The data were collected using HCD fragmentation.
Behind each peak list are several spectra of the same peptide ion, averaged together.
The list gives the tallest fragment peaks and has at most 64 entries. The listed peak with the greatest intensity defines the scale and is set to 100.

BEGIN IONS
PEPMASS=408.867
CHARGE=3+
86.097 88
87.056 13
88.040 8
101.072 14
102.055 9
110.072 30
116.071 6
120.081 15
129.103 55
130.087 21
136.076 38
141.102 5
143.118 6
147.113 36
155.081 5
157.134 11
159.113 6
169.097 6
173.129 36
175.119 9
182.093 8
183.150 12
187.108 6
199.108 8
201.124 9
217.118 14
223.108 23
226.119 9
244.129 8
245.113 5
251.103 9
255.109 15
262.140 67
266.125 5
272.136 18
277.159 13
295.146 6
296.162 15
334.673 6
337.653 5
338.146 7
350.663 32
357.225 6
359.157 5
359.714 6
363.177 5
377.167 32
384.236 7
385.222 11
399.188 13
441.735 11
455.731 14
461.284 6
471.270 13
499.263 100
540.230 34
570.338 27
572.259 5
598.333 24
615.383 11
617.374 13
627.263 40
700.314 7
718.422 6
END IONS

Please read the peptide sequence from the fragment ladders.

The uncharged mass of the precursor at m/z 408.867 (3+) is 1223.579 Da.

Take water plus a proton (19.018) as the start and read the y series from the C-terminus:
y1 147.113: +128.095 = K
y2 262.140: +115.027 = D
y3 377.167: +115.027 = D
y4 540.230: +163.063 = Y
y5 627.263: +87.033 = S
What remains between the final y ion and the whole peptide (MH+)? 597.32 = a stretch of undetermined residues

Here is the b series, read from the N-terminus and starting from a proton (1.007):
b2 272.136: +271.129 = a gap that could be D + R
b3 385.222: +113.086 = L/I
b4 499.263: +114.041 = N
b5 598.333: +99.070 = V

Reading, N- to C-terminus: <271.129>LNVSYDDK (unresolved stretches are given as masses). L stands for leucine or isoleucine, which have the same mass.

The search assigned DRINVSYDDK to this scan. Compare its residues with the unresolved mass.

DR accounts for the 271.129 gap (calc. 271.128).
Total: 1223.578 Da calculated, 1223.579 Da from the precursor.

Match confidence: 0.99
Explained peaks: {"86.10": "imm(L/I)", "87.06": "imm(N)", "88.04": "a1", "129.10": "y1-18", "130.09": "y1-17", "136.08": "imm(Y)", "147.11": "y1", "159.11": "internal-VS-28", "169.10": "internal-VS-18", "187.11": "internal-VS", "223.11": "internal-SY-28", "244.13": "y2-18", "245.11": "y2-17", "251.10": "internal-SY", "255.11": "b2-17", "262.14": "y2", "272.14": "b2", "334.67": "b6-17^2", "357.23": "a3", "359.16": "y3-18", "377.17": "y3", "384.24": "internal-RIN", "385.22": "b3", "471.27": "a4", "499.26": "b4", "540.23": "y4", "570.34": "a5", "598.33": "b5", "627.26": "y5"}